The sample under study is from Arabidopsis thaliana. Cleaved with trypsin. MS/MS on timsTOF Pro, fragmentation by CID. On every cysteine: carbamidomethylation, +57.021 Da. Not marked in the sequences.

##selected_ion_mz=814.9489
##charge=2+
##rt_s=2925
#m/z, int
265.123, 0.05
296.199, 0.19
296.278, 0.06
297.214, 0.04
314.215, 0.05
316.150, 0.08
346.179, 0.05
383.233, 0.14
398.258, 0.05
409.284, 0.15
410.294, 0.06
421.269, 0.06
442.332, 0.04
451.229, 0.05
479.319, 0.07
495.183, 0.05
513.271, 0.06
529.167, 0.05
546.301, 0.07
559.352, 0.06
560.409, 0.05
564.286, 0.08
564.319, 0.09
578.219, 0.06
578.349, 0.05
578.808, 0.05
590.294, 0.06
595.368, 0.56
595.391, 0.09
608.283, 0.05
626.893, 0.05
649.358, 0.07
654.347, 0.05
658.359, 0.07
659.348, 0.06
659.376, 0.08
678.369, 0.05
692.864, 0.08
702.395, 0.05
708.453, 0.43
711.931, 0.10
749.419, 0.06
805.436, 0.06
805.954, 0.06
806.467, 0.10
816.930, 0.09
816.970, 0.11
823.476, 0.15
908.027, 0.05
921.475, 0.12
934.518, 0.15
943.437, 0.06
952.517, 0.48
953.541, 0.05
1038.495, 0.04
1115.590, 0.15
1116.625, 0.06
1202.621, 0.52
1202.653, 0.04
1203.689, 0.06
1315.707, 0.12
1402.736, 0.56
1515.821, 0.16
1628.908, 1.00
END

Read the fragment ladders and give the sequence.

A precursor at m/z 814.9489 with charge 2+ means a neutral mass of 1627.883 Da.

Reading the y ions from the C-terminus, with water plus a proton (19.018) as the start:
y 595.368: +576.350 = residues not identified by this step
y 708.453: +113.085 = L/I
y 823.476: +115.023 = D
y 952.517: +129.041 = E
y 1115.590: +163.073 = Y
y 1202.621: +87.031 = S
y 1315.707: +113.086 = L/I
y 1402.736: +87.029 = S
y 1515.821: +113.085 = L/I
MH+ - last y ion: 113.07 = L/I

The b series goes from the N-terminus, and its starting value is a proton (1.007):
b 314.215: +313.208 = residues not identified by this step
b 921.475: +607.260 = residues not identified by this step

Putting the steps together: LLSLSYEDL<576.350>. This is not a full sequence. Read L as L or I.

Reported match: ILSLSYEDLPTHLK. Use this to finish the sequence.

PTHLK weighs 576.338, for the gap of 576.350.
The peptide's calculated mass is 1627.882 Da.

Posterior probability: 0.99
Peaks accounted for:
- 296.199: b3-H2O
- 314.215: b3
- 409.284: b4-H2O
- 495.183: int(SYED)
- 578.349: y5-NH3
- 595.368: y5
- 649.358: y11-H2O++
- 658.359: y11++
- 659.376: b6-H2O
- 692.864: y12-H2O++
- 708.453: y6
- 749.419: y13-H2O++
- 805.954: precursor-H2O++
- 806.467: y7-NH3
- 823.476: y7
- 921.475: b8
- 934.518: y8-H2O
- 952.517: y8
- 1115.590: y9
- 1202.621: y10
- 1315.707: y11
- 1402.736: y12
- 1515.821: y13
- 1628.908: precursor